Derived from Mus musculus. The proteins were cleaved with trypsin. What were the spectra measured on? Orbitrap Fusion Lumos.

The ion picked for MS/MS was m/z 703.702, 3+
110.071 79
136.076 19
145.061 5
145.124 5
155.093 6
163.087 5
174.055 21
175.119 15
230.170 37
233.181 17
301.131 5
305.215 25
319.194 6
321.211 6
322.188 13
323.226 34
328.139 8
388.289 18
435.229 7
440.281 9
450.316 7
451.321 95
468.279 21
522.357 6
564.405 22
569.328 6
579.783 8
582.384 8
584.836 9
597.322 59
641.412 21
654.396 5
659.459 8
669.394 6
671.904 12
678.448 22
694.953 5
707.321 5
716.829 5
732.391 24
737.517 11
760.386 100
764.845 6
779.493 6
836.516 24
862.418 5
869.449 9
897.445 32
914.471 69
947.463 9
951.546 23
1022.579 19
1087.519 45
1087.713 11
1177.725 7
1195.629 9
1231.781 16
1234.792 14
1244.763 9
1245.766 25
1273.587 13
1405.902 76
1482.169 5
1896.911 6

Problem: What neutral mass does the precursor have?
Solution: Neutral mass = 3 × (m/z − 1.00728) = 2108.084 Da.

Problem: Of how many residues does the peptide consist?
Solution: Its length is 12 residues.

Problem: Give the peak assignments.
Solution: {"451.32": "y1 +K(+304.21)", "564.41": "y2 +I", "678.45": "y3 +N", "779.49": "y4 +T", "836.52": "y5 +G", "951.55": "y6 +D", "1022.58": "y7 +A", "468.28": "b1 +(+304.21)-Y", "597.32": "b2 +E", "760.39": "b3 +Y", "897.45": "b4 +H", "1087.52": "b5 +W(+3.99)", "579.78": "b6++ +A", "1273.59": "b7 +D", "1195.63": "y8-NH3", "707.32": "b9-H2O++", "764.85": "b10-NH3++", "440.28": "a1", "569.33": "a2", "732.39": "a3", "869.45": "a4", "301.13": "int. YH", "328.14": "int. HW(+3.99)", "110.07": "imm. H", "136.08": "imm. Y", "305.22": "tag ion"}

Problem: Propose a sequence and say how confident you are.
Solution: (+304.21)-YEYHW(+3.99)ADGTNIK(+304.21)
Confidence in the match: 90%